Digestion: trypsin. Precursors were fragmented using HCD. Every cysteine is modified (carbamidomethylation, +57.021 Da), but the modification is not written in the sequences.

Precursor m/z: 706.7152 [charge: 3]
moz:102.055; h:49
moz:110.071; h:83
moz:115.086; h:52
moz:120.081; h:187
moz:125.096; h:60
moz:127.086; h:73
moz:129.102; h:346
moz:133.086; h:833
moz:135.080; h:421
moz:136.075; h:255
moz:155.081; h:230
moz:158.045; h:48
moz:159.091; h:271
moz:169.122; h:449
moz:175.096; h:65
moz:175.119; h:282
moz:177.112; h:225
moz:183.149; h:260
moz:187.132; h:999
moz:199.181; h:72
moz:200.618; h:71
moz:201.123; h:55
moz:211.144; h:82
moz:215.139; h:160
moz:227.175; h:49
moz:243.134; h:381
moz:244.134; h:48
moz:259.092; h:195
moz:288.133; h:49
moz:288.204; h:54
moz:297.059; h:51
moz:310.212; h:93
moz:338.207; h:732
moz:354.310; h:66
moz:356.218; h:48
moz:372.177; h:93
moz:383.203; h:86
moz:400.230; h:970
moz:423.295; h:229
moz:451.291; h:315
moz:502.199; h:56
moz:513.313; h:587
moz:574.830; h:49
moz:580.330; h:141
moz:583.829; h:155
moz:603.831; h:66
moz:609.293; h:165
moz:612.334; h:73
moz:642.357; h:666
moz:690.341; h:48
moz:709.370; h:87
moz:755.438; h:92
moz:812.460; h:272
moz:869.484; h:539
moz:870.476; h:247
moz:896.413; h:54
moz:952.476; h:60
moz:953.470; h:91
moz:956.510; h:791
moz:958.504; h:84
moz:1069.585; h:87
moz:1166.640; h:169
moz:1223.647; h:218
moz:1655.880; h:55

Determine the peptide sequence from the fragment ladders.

The precursor at m/z 706.7152 with charge 3+ has a neutral mass of 2117.124 Da.

y ladder, starting at 19.018 for water plus a proton, read from the C-terminus:
y1 175.119: +156.101 = R
y3 400.230: +225.111 = possibly P + Q
y4 513.313: +113.083 = L/I
y5 642.357: +129.044 = E
y6 755.438: +113.081 = L/I
y7 812.460: +57.022 = G
y8 869.484: +57.024 = G
y9 956.510: +87.026 = S
y10 1069.585: +113.075 = L/I
y11 1166.640: +97.055 = P
From the final y ion to the full peptide (MH+): 951.49 = an unassigned stretch

b-ion ladder, read starting at the N-terminus, from a single proton (1.007):
b(n) 338.207: +337.200 = an unassigned stretch
b(n) 451.291: +113.084 = L/I
b(n) 580.330: +129.039 = E
b(n) 709.370: +129.040 = E
b(n) 952.476: +243.106 = possibly D + K, or G + W

These steps get as far as <gap 337.200>LEE<gap 243.106>PLSGGLEL<gap 225.111>R, leaving the gaps open. L is written for L/I.

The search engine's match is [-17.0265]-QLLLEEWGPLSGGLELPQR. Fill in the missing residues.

337.200 Da is [-17.0265]-QLL, whose residues add up to 337.200.
243.106 Da is WG, whose residues add up to 243.101.
225.111 Da is PQ, whose residues add up to 225.111.
Calculated mass 2117.116 Da; observed 2117.124 Da.

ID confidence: 0.99
Peaks accounted for:
ion	m/z
imm E	102.055
GP-28 internal	127.086
GP internal	155.081
imm W	159.091
y_1	175.119
PL-28 internal	183.149
LL-28 internal	199.181
y_3^2	200.618
LS internal	201.123
PL internal	211.144
LE-28 internal	215.139
LL internal	227.175
LE internal	243.134
EE internal	259.092
a_3	310.212
b_3	338.207
LLE internal	356.218
LEE internal	372.177
y_3-17	383.203
y_3	400.230
a_4	423.295
b_4	451.291
y_4	513.313
y_11-18^2	574.830
b_5	580.330
y_11^2	583.829
y_12-17^2	603.831
y_12^2	612.334
y_5	642.357
b_6	709.370
y_6	755.438
y_7	812.460
y_8	869.484
b_8	952.476
y_9	956.510
y_10	1069.585
y_11	1166.640